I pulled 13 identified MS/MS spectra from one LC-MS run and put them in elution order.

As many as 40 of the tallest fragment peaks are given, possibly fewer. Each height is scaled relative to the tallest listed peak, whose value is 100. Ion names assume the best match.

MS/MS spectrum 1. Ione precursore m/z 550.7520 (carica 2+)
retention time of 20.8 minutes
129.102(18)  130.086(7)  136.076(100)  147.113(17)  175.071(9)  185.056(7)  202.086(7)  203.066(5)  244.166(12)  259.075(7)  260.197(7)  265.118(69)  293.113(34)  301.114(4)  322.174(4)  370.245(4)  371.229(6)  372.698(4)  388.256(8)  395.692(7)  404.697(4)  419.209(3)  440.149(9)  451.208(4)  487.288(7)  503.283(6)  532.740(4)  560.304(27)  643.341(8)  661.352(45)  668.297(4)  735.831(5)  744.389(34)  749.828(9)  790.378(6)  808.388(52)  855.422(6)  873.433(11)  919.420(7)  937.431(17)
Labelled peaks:
y(1)-18: 129.102
y(1)-17: 130.086
imm. Y: 136.076
y(1): 147.113
y(2): 260.197
a(2): 265.118
b(2): 293.113
int GDQ: 301.114
y(6)-18(2+): 322.174
y(3)-18: 370.245
y(3)-17: 371.229
y(7)-64(2+): 372.698
y(3): 388.256
y(7)-18(2+): 395.692
y(7)(2+): 404.697
b(3): 440.149
y(4): 503.283
y(5): 560.304
y(6)-18: 643.341
y(6): 661.352
y(7)-64: 744.389
y(7)-18: 790.378
y(7): 808.388
y(8)-64: 873.433
y(8)-18: 919.420
y(8): 937.431
Suggested sequence: YEM[+15.9949]TGDQLK
Confidence: very strong

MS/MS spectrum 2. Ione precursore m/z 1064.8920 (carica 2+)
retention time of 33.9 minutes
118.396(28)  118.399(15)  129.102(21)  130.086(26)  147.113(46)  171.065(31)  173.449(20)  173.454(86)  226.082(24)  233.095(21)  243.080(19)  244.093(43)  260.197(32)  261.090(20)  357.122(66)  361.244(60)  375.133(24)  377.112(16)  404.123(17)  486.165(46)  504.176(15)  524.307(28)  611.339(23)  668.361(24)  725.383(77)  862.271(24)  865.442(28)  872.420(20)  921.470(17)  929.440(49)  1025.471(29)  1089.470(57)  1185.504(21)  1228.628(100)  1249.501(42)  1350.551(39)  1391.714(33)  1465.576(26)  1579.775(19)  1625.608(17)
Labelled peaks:
y(1)-18: 129.102
y(1)-17: 130.086
y(1): 147.113
int NE-18: 226.082
a(2): 233.095
b(2)-18: 243.080
int NE: 244.093
y(2): 260.197
b(2): 261.090
b(3)-18: 357.122
y(3): 361.244
b(3): 375.133
int C[+57.0215]DT: 377.112
int NEC[+57.0215]: 404.123
b(4)-18: 486.165
b(4): 504.176
y(4): 524.307
y(5): 611.339
y(6): 668.361
y(7): 725.383
b(7)-18: 862.271
y(9)-64: 865.442
y(8): 872.420
y(9): 929.440
y(10)-64: 1025.471
y(10): 1089.470
y(11)-64: 1185.504
y(11): 1249.501
y(12): 1350.551
y(13): 1465.576
y(14): 1625.608
Suggested sequence: EMNEC[+57.0215]DTC[+57.0215]C[+57.0215]GM[+15.9949]GGSYTIK
Confidence: very strong

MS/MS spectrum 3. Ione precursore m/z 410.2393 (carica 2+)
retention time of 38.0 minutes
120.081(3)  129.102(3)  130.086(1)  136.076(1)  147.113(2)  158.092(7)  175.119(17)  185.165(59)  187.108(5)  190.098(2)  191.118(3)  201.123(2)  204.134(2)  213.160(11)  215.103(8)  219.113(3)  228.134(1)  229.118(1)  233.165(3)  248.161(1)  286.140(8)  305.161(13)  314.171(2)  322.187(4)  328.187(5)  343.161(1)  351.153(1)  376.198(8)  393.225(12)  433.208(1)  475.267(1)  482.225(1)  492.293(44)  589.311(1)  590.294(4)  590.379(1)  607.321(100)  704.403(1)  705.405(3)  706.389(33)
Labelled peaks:
imm. F: 120.081
y(1)-17: 158.092
y(1): 175.119
a(2): 185.165
int VD-28: 187.108
int AF-28: 191.118
b(2): 213.160
int VD: 215.103
int AF: 219.113
int DVA: 286.140
y(2)-17: 305.161
int VDV: 314.171
y(2): 322.187
b(3): 328.187
y(3)-17: 376.198
y(3): 393.225
int DVAF: 433.208
y(4)-17: 475.267
y(4): 492.293
y(5)-18: 589.311
y(5)-17: 590.294
y(5): 607.321
y(6): 706.389
Suggested sequence: IVDVAFR
Confidence: very strong

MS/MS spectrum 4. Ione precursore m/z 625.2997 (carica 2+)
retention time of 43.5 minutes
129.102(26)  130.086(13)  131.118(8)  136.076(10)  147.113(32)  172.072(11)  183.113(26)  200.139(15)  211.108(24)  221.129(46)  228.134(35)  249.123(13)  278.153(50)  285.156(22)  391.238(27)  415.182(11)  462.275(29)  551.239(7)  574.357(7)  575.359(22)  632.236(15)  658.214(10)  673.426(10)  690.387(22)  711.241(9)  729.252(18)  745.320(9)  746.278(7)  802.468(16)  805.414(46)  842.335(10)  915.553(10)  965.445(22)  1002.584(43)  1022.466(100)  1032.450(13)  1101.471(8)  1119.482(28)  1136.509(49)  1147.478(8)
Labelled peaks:
y(1)-18: 129.102
y(1)-17: 130.086
y(1): 147.113
int NG: 172.072
a(2): 200.139
b(2)-17: 211.108
b(2): 228.134
y(2): 278.153
b(3): 285.156
y(3): 391.238
int DDLA: 415.182
y(4): 462.275
y(5): 575.359
b(6)-17: 658.214
y(6): 690.387
y(7): 805.414
b(8)-17: 842.335
y(8): 965.445
y(9): 1022.466
y(10)-17: 1119.482
y(10): 1136.509
Suggested sequence: INGC[+57.0215]DDLAIMK
Confidence: very strong

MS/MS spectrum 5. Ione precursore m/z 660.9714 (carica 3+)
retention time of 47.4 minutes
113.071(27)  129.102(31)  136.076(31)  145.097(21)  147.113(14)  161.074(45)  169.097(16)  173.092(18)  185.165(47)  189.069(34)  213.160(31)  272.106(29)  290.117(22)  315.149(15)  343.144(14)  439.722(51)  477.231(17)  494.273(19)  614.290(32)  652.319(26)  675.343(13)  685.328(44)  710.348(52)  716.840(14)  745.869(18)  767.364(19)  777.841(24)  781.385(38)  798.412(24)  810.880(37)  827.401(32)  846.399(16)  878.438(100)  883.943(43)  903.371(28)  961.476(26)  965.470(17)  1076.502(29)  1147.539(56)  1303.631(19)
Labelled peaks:
y(1)-18: 129.102
imm. Y: 136.076
y(1): 147.113
a(2): 161.074
y(3)-18(2+): 173.092
b(2): 189.069
b(3)-18: 272.106
b(3): 290.117
b(4)-18: 343.144
y(4): 477.231
y(5): 614.290
y(12)(2+): 652.319
y(6): 685.328
y(13)(2+): 716.840
y(14)(2+): 767.364
y(7)-17: 781.385
y(7): 798.412
y(15)(2+): 810.880
y(16)(2+): 846.399
y(8): 961.476
y(9): 1076.502
y(10): 1147.539
y(12): 1303.631
Suggested sequence: GMTASTEGVADYLAHNSEK
Confidence: very strong
Apparently also in the isolation window: VAGETNTDDLSPASEAFTR/3 at m/z 660.98, with y(4) 494.273, y(6) 710.348, y(8) 878.438, b(9) 903.371, y(9) 965.470

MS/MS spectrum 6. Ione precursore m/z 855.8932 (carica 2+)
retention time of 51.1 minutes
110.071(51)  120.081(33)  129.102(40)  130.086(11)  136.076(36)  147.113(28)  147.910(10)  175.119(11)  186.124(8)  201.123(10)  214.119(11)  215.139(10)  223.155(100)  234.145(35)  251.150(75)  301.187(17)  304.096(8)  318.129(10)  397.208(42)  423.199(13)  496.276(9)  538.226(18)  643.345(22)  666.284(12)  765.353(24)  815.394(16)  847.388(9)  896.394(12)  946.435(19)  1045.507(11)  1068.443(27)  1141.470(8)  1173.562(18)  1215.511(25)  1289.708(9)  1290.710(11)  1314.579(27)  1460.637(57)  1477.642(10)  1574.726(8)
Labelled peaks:
imm. H: 110.071
imm. F: 120.081
y(1)-18: 129.102
y(1)-17: 130.086
imm. Y: 136.076
y(1): 147.113
a(2): 223.155
y(2): 234.145
b(2): 251.150
int MGD: 304.096
y(3): 397.208
b(4): 423.199
y(4): 496.276
b(5): 538.226
y(5): 643.345
b(7): 666.284
b(8): 765.353
y(7): 815.394
parent-17(2+): 847.388
b(9): 896.394
y(8): 946.435
y(9): 1045.507
b(11): 1068.443
y(11): 1173.562
b(12): 1215.511
b(13): 1314.579
y(14): 1460.637
b(14): 1477.642
Suggested sequence: HIGDDGAVMGDFVYSK
Confidence: very strong

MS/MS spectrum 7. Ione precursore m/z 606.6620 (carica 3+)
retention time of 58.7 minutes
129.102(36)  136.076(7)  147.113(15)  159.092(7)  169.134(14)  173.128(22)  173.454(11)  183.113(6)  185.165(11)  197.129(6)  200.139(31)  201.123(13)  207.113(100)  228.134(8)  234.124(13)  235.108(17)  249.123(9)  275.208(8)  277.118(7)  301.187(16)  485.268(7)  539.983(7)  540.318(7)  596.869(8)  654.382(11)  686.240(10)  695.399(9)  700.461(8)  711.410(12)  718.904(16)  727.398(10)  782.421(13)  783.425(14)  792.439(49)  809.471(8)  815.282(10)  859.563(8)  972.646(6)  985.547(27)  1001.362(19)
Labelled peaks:
y(1)-18: 129.102
imm. Y: 136.076
y(1): 147.113
a(2): 207.113
b(2): 235.108
int FE-28: 249.123
y(2): 275.208
int FE: 277.118
y(10)(2+): 596.869
y(11)(2+): 654.382
y(12)(2+): 718.904
y(13)(2+): 792.439
y(7): 859.563
y(8): 972.646
Suggested sequence: SFFEDGYIKETLLKK
Confidence: very strong

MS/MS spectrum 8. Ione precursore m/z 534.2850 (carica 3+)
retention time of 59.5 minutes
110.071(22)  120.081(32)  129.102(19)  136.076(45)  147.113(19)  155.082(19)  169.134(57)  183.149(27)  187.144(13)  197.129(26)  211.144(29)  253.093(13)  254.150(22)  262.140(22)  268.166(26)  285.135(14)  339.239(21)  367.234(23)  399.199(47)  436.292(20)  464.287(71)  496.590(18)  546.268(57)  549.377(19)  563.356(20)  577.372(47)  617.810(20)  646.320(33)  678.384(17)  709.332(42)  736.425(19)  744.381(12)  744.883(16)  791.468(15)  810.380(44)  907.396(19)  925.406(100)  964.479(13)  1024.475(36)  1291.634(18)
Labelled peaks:
imm. H: 110.071
imm. F: 120.081
y(1)-18: 129.102
imm. Y: 136.076
y(1): 147.113
int GP: 155.082
int PV-28: 169.134
a(2): 183.149
int PV: 197.129
b(2): 211.144
int HD: 253.093
int PVG: 254.150
y(2): 262.140
int GPL: 268.166
int FH: 285.135
a(4): 339.239
b(4): 367.234
y(3): 399.199
a(5): 436.292
b(5): 464.287
y(13)(3+): 496.590
y(4): 546.268
a(6): 549.377
int PVGPLV: 563.356
b(6): 577.372
y(10)(2+): 617.810
y(11)(2+): 646.320
y(5): 709.332
y(13)(2+): 744.381
y(13)(2+) 13C: 744.883
b(8): 791.468
y(6): 810.380
y(7)-18: 907.396
y(7): 925.406
y(8): 1024.475
y(11): 1291.634
Suggested sequence: IPVGPLVDTYFHDK
Confidence: very strong

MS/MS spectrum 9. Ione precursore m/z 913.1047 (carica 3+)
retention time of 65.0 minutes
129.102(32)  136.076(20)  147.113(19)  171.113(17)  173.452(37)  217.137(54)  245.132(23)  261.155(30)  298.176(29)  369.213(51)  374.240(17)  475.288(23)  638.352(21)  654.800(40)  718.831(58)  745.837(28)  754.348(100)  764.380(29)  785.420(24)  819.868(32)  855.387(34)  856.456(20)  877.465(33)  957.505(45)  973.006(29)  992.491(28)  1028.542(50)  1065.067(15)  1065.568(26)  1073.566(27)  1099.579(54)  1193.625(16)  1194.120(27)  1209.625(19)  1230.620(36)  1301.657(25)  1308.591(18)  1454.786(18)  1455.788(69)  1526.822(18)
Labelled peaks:
y(1)-18: 129.102
imm. Y: 136.076
y(1): 147.113
y(2): 261.155
y(3): 374.240
y(4): 475.288
y(5): 638.352
b(12)(2+): 654.800
b(13)(2+): 718.831
b(14)-17(2+): 745.837
b(14)(2+): 754.348
b(7): 764.380
y(6): 785.420
b(15)(2+): 819.868
b(16)(2+): 855.387
y(7): 856.456
b(8): 877.465
y(8): 957.505
b(9): 992.491
y(9): 1028.542
y(10): 1099.579
y(11): 1230.620
y(12): 1301.657
b(12): 1308.591
Suggested sequence: GRHDANLLDNSDQAMAATAFYTINK
Confidence: very strong

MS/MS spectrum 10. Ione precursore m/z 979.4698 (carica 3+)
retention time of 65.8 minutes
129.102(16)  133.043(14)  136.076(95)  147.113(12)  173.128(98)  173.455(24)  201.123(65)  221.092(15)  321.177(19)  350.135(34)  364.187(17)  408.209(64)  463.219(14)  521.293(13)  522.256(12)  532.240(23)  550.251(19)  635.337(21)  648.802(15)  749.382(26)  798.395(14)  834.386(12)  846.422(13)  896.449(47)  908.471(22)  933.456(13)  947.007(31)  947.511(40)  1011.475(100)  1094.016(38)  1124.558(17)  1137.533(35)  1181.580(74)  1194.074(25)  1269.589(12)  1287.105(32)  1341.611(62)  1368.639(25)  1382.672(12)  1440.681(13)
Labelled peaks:
y(1)-18: 129.102
imm. C(cam): 133.043
imm. Y: 136.076
y(1): 147.113
a(2): 173.128
b(2): 201.123
int YG: 221.092
y(3): 321.177
int YGE: 350.135
b(3): 364.187
y(4): 408.209
int LYGE: 463.219
y(5): 521.293
a(5): 522.256
b(5)-18: 532.240
b(5): 550.251
y(6): 635.337
y(7): 749.382
b(15)(2+): 798.395
y(8): 896.449
y(9): 1011.475
y(20)(2+): 1094.016
y(10): 1124.558
y(21)(2+): 1137.533
y(11): 1181.580
y(22)(2+): 1194.074
b(12): 1269.589
y(24)(2+): 1287.105
y(12): 1341.611
y(25)(2+): 1368.639
b(13): 1382.672
y(13): 1440.681
Suggested sequence: SLYGELSPNHGNLNVC[+57.0215]GIDFNNISSSK
Confidence: very strong

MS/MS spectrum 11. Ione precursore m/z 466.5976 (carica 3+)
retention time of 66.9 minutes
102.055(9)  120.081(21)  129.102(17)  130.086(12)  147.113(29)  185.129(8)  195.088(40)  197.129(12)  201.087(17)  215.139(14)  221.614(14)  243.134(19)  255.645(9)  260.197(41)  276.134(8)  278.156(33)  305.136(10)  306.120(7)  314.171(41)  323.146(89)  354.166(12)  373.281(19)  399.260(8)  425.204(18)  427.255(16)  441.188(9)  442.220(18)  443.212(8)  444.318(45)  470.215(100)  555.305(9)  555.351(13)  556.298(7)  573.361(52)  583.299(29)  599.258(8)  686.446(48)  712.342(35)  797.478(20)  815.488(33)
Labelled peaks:
imm. E: 102.055
imm. F: 120.081
y(1)-18: 129.102
y(1)-17: 130.086
y(1): 147.113
int AL: 185.129
b(2): 195.088
int EA: 201.087
int IE-28: 215.139
int IE: 243.134
y(2): 260.197
int QF: 276.134
b(3)-18: 305.136
b(3)-17: 306.120
int LEA: 314.171
b(3): 323.146
y(3): 373.281
int LEAL: 427.255
a(4): 442.220
int ELEA: 443.212
y(4): 444.318
b(4): 470.215
a(5): 555.305
y(5)-18: 555.351
y(5): 573.361
b(5): 583.299
y(6): 686.446
b(6): 712.342
y(7)-18: 797.478
y(7): 815.488
Suggested sequence: GHQFIELEALLK
Confidence: very strong

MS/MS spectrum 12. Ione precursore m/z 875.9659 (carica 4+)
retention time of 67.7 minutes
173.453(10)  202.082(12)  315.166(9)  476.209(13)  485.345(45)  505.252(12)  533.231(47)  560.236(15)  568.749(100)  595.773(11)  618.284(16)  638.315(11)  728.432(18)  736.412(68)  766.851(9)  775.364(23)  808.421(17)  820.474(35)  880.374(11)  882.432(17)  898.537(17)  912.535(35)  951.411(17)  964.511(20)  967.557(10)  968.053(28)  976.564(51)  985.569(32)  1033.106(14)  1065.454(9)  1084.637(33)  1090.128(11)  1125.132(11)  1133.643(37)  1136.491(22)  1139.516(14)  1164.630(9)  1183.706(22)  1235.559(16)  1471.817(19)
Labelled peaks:
int SN: 202.082
int SNI: 315.166
b(10)(2+): 476.209
y(4): 485.345
b(5): 505.252
b(11)(2+): 533.231
b(12)-17(2+): 560.236
b(12)(2+): 568.749
b(13)(2+): 618.284
y(7): 728.432
b(16)-17(2+): 766.851
b(16)(2+): 775.364
y(17)(2+): 820.474
b(9): 880.374
y(9): 898.537
y(19)(2+): 912.535
b(10): 951.411
y(10)-18: 967.557
y(20)-17(2+): 968.053
y(20)(2+): 976.564
y(10): 985.569
y(21)(2+): 1033.106
b(11): 1065.454
y(11): 1084.637
y(22)(2+): 1090.128
y(23)-17(2+): 1125.132
y(23)(2+): 1133.643
b(12): 1136.491
y(12): 1183.706
b(13): 1235.559
Suggested sequence: NPGHVTGGC[+57.0215]ANAVSNIQALGANTLVVSGIGADPLKK
Confidence: strong

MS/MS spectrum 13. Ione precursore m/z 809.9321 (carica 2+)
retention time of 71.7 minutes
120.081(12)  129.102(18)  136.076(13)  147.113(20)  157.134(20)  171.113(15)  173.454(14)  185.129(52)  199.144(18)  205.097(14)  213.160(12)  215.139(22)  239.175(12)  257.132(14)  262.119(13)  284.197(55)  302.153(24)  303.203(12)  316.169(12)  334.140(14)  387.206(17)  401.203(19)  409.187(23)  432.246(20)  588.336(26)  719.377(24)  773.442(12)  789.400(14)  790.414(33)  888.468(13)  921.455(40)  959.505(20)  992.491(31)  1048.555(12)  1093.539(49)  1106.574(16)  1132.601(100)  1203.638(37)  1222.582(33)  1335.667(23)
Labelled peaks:
y(1)-18: 129.102
y(1): 147.113
a(2): 157.134
b(2): 185.129
int LV: 213.160
b(3): 284.197
y(3): 303.203
y(4): 432.246
y(6): 588.336
y(7): 719.377
y(8): 790.414
y(9): 921.455
y(10): 992.491
y(11): 1093.539
y(12): 1222.582
y(13): 1335.667
Suggested sequence: ALVLETAMAMGVEGVK
Confidence: very strong

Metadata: The study covers Sulfurospirillum multivorans and Sulfurospirillum cavolei NBRC 109482. Sample conditions: material: cells; extract: crude extract, short SDS gel cleanup. enzyme=trypsin. Acquisition: HCD on Orbitrap Fusion.